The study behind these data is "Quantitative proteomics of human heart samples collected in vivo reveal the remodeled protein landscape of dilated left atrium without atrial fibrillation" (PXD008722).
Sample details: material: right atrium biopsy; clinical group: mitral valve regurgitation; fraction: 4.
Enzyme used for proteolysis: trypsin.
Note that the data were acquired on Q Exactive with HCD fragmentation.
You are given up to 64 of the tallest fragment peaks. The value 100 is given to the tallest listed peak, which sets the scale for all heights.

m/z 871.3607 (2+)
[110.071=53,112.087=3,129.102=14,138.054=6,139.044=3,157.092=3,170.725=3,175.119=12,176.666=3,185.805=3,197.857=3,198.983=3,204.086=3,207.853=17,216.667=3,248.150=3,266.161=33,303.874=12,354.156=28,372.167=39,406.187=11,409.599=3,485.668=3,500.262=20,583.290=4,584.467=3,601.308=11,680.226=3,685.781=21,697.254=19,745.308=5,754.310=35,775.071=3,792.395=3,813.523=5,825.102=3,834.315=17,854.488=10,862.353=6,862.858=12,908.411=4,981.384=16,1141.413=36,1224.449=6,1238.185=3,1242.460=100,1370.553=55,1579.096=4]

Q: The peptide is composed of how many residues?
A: Residues: 13.

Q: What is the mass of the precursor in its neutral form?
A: Computed: 1740.707 Da. Method: (m/z − 1.00728) × 2.

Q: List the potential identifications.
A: SFHKTC(+57.02)FHC(+57.02)MAC(+57.02)R
Chance of being right: 99%
Other candidates: none

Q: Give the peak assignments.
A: 175.12 y1, 406.19 y3, 697.25 y5, 834.32 y6, 981.38 y7, 1141.41 y8, 1242.46 y9, 1370.55 y10, 685.78 y10 2+, 754.31 y11 2+, 372.17 b3, 500.26 b4, 601.31 b5, 908.41 b7, 680.23 y5-NH3, 1224.45 y9-H2O, 745.31 y11-H2O 2+, 354.16 b3-H2O, 862.35 precursor-H2O 2+, 266.16 HK internal, 110.07 immonium H, 112.09 immonium R-NH3, 862.86 precursor-H2O 2+ iso1

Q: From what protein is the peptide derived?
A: Cysteine and glycine-rich protein 3 (CSRP3, P50461), residues 29 to 41.

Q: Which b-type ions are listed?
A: b3, b4, b5 and b7.

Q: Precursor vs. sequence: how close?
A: Error in ppm: -2.1 (calculated m/z 871.3625).